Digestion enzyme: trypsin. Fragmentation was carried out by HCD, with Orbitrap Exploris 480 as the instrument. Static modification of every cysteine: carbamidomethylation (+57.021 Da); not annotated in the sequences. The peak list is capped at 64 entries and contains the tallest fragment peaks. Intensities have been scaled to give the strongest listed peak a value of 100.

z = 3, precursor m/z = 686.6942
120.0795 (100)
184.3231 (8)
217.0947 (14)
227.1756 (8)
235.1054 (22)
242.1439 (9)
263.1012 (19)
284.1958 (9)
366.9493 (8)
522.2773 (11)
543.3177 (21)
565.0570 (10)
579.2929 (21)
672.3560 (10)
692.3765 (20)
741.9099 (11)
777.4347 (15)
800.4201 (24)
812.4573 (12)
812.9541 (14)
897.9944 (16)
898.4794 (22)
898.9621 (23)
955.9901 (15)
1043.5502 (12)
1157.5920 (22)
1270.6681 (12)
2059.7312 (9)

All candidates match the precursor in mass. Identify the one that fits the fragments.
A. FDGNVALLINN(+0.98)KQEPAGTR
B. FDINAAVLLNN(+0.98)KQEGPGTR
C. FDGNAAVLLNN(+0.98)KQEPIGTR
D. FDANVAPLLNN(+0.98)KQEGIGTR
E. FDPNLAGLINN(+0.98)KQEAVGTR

Answer: C

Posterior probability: 0.90
Runners-up: FDGNAAVLLN(+0.98)NKQEPIGTR	0.10
Labelled peaks for the first candidate: 120.0795 imm F, 227.1756 int. LL, 235.1054 a2, 263.1012 b2, 284.1958 int. AVL, 522.2773 y9 2+, 543.3177 y5, 579.2929 y10 2+, 672.3560 y6, 692.3765 y12 2+, 741.9099 y13 2+, 777.4347 y14 2+, 800.4201 y7, 812.9541 y15 2+, 898.4794 y17 2+, 955.9901 y18 2+, 1043.5502 y9, 1157.5920 y10, 1270.6681 y11